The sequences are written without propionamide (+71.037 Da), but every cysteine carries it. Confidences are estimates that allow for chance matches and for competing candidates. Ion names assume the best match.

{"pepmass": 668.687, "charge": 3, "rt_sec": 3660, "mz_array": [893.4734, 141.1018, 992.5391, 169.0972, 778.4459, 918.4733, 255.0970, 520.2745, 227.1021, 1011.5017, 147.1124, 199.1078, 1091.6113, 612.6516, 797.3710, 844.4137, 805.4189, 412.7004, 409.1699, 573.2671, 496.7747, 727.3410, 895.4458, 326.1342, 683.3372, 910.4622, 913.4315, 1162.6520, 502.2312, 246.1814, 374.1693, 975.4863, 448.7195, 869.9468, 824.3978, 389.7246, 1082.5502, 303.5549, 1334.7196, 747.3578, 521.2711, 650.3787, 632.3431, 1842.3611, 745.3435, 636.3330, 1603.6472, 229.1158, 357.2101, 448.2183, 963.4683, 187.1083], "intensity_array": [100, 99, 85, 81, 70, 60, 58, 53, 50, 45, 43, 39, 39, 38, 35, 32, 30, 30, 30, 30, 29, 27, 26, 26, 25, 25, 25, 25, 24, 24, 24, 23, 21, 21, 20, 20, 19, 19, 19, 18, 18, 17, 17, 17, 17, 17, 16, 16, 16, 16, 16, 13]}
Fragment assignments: y1 147.1124; y2 246.1814; y5 650.3787; y7 778.4459; y7++ 389.7246; y8 893.4734; y9 992.5391; y9++ 496.7747; y10 1091.6113; y11 1162.6520; y12++ 632.3431; y13 1334.7196; y15++ 805.4189; y16++ 869.9468; y17++ 918.4733; y17+++ 612.6516; y18+++ 636.3330; b2 169.0972; b9 913.4315; y3-H2O 357.2101; b8-H2O 824.3978; b9-H2O 895.4458; a2 141.1018; int(PE-CO) 199.1078; int(PE) 227.1021; int(EV) 229.1158; int(PEF) 374.1693; int(FQAT) 448.2183; int(PEFQ) 502.2312; int(PEFQA) 573.2671
Ranking:
  PAPEFQATAVVDGAFKEVK (confidence 99%)
Chemical formula: C92H142N22O28
Calculated mass: 2003.0364 Da
Matched intensity: 66%
Bond coverage: 14 of 18
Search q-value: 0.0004
Protein: Peroxiredoxin-2 (PRDX2, Q9BGI3)
Location: 12-30
Residues the ladder does not order: F5-Q6, G13-A14, F15-E17

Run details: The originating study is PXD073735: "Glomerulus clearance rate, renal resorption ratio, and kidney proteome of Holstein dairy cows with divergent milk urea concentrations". Source species: Bos taurus. Conditions of this sample: strain: German Holstein; material: kidney cortex and medulla; medium: total mixed ration, 15% crude protein. Digestion: trypsin. Analysis was carried out on Q Exactive HF.